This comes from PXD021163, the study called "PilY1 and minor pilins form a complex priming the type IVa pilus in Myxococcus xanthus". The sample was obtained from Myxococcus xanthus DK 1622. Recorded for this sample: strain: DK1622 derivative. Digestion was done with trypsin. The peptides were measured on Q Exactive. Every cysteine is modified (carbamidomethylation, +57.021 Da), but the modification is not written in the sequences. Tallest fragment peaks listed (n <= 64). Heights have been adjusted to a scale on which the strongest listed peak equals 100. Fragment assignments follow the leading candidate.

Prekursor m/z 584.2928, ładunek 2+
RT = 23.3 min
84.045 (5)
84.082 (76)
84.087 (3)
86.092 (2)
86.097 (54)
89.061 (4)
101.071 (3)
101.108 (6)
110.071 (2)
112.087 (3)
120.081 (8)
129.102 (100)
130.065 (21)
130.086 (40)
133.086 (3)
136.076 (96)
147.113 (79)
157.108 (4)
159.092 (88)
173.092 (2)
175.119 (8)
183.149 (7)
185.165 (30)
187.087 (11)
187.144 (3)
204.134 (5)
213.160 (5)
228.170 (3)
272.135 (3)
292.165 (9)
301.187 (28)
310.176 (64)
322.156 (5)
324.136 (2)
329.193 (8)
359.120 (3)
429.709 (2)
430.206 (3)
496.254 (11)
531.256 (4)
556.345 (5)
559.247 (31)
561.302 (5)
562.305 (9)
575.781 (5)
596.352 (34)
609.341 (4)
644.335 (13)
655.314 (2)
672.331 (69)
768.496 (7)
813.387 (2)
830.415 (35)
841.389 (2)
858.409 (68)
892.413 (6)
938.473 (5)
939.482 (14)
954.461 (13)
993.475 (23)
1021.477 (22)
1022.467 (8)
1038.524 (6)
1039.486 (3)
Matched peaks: 129.102 = y1-H2O, 136.076 = Imm-Y, 159.092 = Imm-W, 147.113 = y1, 84.082 = Imm-K-NH3, 672.331 = b6, 858.409 = b7, 310.176 = y2, 86.097 = Imm-L/I, 130.086 = y1-NH3, 830.415 = a7, 559.247 = b5, 993.475 = y8-H2O, 1021.477 = b8, 644.335 = a6, 496.254 = y3, 292.165 = y2-H2O, 101.108 = Imm-K, 575.781 = p-NH3++, 84.045 = Imm-E-H2O, 609.341 = y4, 531.256 = a5, 430.206 = b4, 112.087 = Imm-R-NH3, 272.135 = b2, 841.389 = b7-NH3, 429.709 = b7++
Putative IDs:
  RDASELWYK, near certain, 99%
Elemental formula: C53H78N14O16 | Monoisotopic mass: 1166.5720 Da | Error: -0.8 ppm | Share of listed intensity explained: 76% | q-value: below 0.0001 | Source protein: Porin (MXAN_3553, Q1D6H7) | Protein positions: 69-77 | Taxon: Myxococcus xanthus | Observed mass: 1166.571 Da | Stretches of unproven order: R1-D2, A3-S4